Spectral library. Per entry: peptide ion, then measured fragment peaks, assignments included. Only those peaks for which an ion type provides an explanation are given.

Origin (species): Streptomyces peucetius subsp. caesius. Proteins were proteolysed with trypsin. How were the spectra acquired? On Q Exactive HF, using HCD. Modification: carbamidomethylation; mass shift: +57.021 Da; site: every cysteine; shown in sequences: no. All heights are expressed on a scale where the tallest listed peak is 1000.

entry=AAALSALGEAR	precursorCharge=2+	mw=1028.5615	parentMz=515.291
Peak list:
Peak: 86.097, Intensity: 1000 L/I immonium
Peak: 175.119, Intensity: 741 y1
Peak: 703.375, Intensity: 703 y7
Peak: 214.119, Intensity: 670 b3
Peak: 143.082, Intensity: 624 b2
Peak: 115.087, Intensity: 327 a2
Peak: 432.220, Intensity: 313 y4
Peak: 616.343, Intensity: 291 y6
Peak: 246.157, Intensity: 271 y2
Peak: 545.303, Intensity: 259 y5
Peak: 157.134, Intensity: 204 internal AL-CO
Peak: 158.092, Intensity: 181 y1-NH3
Peak: 201.124, Intensity: 130 internal LS
Peak: 112.087, Intensity: 129 R-NH3 immonium
Peak: 84.045, Intensity: 112 E-H2O immonium
Peak: 102.056, Intensity: 112 E immonium
Peak: 185.129, Intensity: 104 internal AL
Peak: 272.162, Intensity: 79 internal ALS
Peak: 254.151, Intensity: 75 internal ALS-H2O
END
P(correct): 0.99

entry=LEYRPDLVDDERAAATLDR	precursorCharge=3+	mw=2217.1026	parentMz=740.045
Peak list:
Peak: 501.770, Intensity: 1000 y9(2+)
Peak: 175.119, Intensity: 523 y1
Peak: 1216.583, Intensity: 382 b10
Peak: 659.333, Intensity: 251 y17(3+)
Peak: 559.282, Intensity: 176 y10(2+)
Peak: 829.417, Intensity: 154 y15(2+) M+1
Peak: 1022.505, Intensity: 149 b18(2+)
Peak: 1101.555, Intensity: 148 b9
Peak: 437.249, Intensity: 141 y8(2+)
Peak: 774.378, Intensity: 137 b6
Peak: 828.912, Intensity: 128 y15(2+)
Peak: 722.874, Intensity: 115 y13(2+)
Peak: 185.166, Intensity: 107 internal LV-CO
Peak: 717.391, Intensity: 98 y7
Peak: 562.300, Intensity: 78 b4
Peak: 243.135, Intensity: 78 b2
Peak: 215.139, Intensity: 72 a2
Peak: 158.093, Intensity: 68 y1-NH3
Peak: 575.316, Intensity: 63 y5
Peak: 646.357, Intensity: 59 y6
Peak: 213.087, Intensity: 56 internal PD
Peak: 328.187, Intensity: 53 internal DLV
Peak: 213.159, Intensity: 52 internal LV
Peak: 273.118, Intensity: 48 y2-NH3
Peak: 532.249, Intensity: 46 internal YRPD
Peak: 492.764, Intensity: 46 y9-H2O(2+)
Peak: 887.458, Intensity: 45 b7
Peak: 493.258, Intensity: 42 y9-NH3(2+)
Peak: 734.371, Intensity: 36 prec-NH3(3+)
END
P(correct): 0.99

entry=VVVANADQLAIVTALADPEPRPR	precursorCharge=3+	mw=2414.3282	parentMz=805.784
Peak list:
Peak: 751.422, Intensity: 1000 y6
Peak: 199.144, Intensity: 611 b2
Peak: 171.149, Intensity: 604 a2
Peak: 525.328, Intensity: 276 y4
Peak: 1109.110, Intensity: 244 y21(2+)
Peak: 1059.567, Intensity: 230 y20(2+)
Peak: 298.213, Intensity: 168 b3
Peak: 1024.052, Intensity: 159 y19(2+)
Peak: 931.516, Intensity: 136 y17(2+)
Peak: 967.033, Intensity: 124 y18(2+)
Peak: 376.219, Intensity: 118 y6(2+)
Peak: 256.166, Intensity: 107 internal ALA
Peak: 175.119, Intensity: 100 y1
Peak: 171.113, Intensity: 89 internal VA
Peak: 873.995, Intensity: 88 y16(2+)
Peak: 285.156, Intensity: 71 internal VAN
Peak: 272.172, Intensity: 67 y2
Peak: 186.088, Intensity: 62 internal AN
Peak: 809.966, Intensity: 60 y15(2+)
Peak: 797.414, Intensity: 56 b8
Peak: 734.386, Intensity: 52 y6-NH3
Peak: 263.166, Intensity: 47 y4(2+)
Peak: 1121.589, Intensity: 46 y10
Peak: 185.128, Intensity: 42 internal LA
Peak: 244.093, Intensity: 41 internal DQ
Peak: 508.303, Intensity: 40 y4-NH3
Peak: 270.181, Intensity: 40 internal VVA
Peak: 1015.521, Intensity: 39 y19-NH3(2+)
Peak: 356.191, Intensity: 37 internal VANA
Peak: 313.187, Intensity: 37 internal QLA
Peak: 428.214, Intensity: 36 internal ADQL
END
P(correct): 0.99